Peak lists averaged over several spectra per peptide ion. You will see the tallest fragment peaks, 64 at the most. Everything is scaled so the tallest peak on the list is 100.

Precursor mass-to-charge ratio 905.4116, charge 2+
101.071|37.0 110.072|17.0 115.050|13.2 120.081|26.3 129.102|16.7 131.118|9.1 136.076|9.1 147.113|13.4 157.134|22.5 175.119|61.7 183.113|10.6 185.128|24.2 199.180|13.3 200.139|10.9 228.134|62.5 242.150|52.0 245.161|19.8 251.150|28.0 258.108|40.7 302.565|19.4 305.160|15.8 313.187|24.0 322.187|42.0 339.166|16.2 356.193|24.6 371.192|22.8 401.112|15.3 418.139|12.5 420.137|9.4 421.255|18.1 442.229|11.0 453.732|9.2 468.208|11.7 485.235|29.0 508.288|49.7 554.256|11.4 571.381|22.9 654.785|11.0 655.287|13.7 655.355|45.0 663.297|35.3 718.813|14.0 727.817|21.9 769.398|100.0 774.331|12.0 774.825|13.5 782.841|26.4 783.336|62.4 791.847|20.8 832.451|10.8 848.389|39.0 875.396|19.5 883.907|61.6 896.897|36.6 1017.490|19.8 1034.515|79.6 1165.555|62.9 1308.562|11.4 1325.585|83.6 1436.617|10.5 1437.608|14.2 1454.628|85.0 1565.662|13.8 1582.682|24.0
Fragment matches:
- 175.12: y1
- 322.19: y2
- 421.26: y3
- 508.29: y4
- 655.36: y5
- 769.40: y6
- 453.73: y7(2+)
- 1034.52: y8
- 1165.56: y9
- 1325.59: y10
- 663.30: y10(2+)
- 1454.63: y11
- 727.82: y11(2+)
- 1582.68: y12
- 791.85: y12(2+)
- 848.39: y13(2+)
- 115.05: b1
- 228.13: b2
- 356.19: b3
- 485.24: b4
- 305.16: y2-NH3
- 1017.49: y8-NH3
- 1308.56: y10-NH3
- 654.79: y10-NH3(2+)
- 1436.62: y11-H2O
- 1437.61: y11-NH3
- 718.81: y11-H2O(2+)
- 1565.66: y12-NH3
- 782.84: y12-H2O(2+)
- 783.34: y12-NH3(2+)
- 339.17: b3-NH3
- 468.21: b4-NH3
- 200.14: a2
- 896.90: precursor-NH3(2+)
- 242.15: internal LQ
- 258.11: internal QE
- 371.19: internal LQE
- 418.14: internal QEC(+57.02)
- 420.14: internal C(+57.02)MQ
- 101.07: immonium Q
- 110.07: immonium H
- 120.08: immonium F
- 655.29: y10-NH3(2+)+i
Sequence: (+43.01)-ALQEC(+57.02)MQHNFSVFR (99%)
Mods: carbamylation on the N-terminus and carbamidomethylation on C5; Theoretical neutral mass: 1808.8087 Da; Explained intensity: 78%; Cleavages seen: 13 of 13; Protein: Succinate dehydrogenase flavoprotein subunit (sdhA, P0AC41); Protein positions: 462-475

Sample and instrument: Source organism: Escherichia coli. The technique used to fragment the peptides was HCD.